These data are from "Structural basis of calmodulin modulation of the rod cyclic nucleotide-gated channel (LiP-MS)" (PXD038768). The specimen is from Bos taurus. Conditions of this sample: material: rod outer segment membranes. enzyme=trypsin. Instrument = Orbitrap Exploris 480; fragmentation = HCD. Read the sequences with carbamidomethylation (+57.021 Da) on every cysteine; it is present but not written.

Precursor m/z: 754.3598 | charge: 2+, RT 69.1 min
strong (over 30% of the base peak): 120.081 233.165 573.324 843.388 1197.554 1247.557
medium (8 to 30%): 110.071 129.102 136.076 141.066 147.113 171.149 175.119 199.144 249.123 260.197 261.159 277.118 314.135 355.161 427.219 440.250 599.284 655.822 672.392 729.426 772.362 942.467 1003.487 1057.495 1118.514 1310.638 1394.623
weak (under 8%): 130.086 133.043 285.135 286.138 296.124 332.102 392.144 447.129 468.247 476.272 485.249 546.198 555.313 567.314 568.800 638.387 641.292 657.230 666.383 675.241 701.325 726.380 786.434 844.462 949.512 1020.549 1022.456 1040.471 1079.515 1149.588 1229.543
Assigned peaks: y1 = 147.113; y2 = 260.197; y4 = 476.272; y5 = 573.324; y6 = 672.392; y7 = 786.434; y9 = 1003.487; y10 = 1118.514; y11 = 1247.557; y12 = 1394.623; b2 = 261.159; y1-H2O = 129.102; y1-NH3 = 130.086; y5-H2O = 555.313; y11-H2O = 1229.543; a2 = 233.165; internal FE-CO = 249.123; internal FE = 277.118; internal PSE-H2O = 296.124; internal PSE = 314.135; internal CGN = 332.102; internal FED = 392.144; internal PSEL = 427.219; internal DCGN = 447.129; Imm-F = 120.081; Imm-C(cam) = 133.043
Interpretation: IFEDCGNVPSELK (99%)
Mods: only the fixed ones; Formula: C65H102N16O23S; Monoisotopic mass: 1506.7024 Da; Source protein: Sodium/potassium-transporting ATPase subunit beta (ATP1B1, G3MWR4); Residues: 122-134; Neutral mass: 1506.705 Da; Peptide ends: one end was not made by the enzyme